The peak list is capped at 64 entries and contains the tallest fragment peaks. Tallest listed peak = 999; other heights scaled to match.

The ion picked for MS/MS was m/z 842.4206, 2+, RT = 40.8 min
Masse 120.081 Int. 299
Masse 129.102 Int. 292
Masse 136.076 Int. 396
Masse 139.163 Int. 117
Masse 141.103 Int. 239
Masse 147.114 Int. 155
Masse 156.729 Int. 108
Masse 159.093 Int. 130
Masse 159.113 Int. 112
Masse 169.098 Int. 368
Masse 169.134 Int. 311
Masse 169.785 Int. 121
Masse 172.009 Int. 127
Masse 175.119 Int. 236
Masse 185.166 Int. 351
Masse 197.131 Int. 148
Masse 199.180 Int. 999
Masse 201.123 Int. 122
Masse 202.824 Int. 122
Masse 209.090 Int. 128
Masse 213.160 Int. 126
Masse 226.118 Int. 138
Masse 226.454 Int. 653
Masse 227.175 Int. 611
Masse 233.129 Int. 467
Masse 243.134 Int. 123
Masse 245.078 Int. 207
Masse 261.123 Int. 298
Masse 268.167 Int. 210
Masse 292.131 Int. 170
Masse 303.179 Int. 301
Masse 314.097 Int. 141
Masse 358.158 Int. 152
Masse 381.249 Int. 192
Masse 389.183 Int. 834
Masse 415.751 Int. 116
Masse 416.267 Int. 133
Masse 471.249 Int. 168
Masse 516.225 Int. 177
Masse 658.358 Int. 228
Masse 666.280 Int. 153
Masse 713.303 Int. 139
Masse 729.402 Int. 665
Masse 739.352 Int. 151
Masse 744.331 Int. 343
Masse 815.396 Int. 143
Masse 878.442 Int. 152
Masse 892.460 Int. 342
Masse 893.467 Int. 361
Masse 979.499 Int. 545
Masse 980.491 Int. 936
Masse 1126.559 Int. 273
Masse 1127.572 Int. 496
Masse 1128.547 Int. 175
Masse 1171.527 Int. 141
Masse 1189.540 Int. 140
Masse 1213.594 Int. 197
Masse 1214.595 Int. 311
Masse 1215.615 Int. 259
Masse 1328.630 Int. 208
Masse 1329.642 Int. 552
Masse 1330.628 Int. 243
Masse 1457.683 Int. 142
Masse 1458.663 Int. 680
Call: LLEDSFSYANQLGAR
Certainty: 99%
Modifications: none; Formula: C74H114N20O25; Precursor error: +0.1 ppm; Explained intensity: 34%; Backbone bonds with an ion: 11 of 14; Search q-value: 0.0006; Order not shown by the fragments: N10-Q11, G13-A14
Fragment ions: 199.180 is a2, 729.402 is y7, 227.175 is b2, 979.499 is y9, 136.076 is imm. Y, 893.467 is y8 M+1, 892.460 is y8, 303.179 is y3, 120.081 is imm. F, 1126.559 is y10, 175.119 is y1, 658.358 is y6, 1328.630 is y12, 1213.594 is y11, 471.249 is b4, 1457.683 is y13, 416.267 is y4

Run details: Proteolysis: trypsin. These are HCD spectra acquired on orbitrap.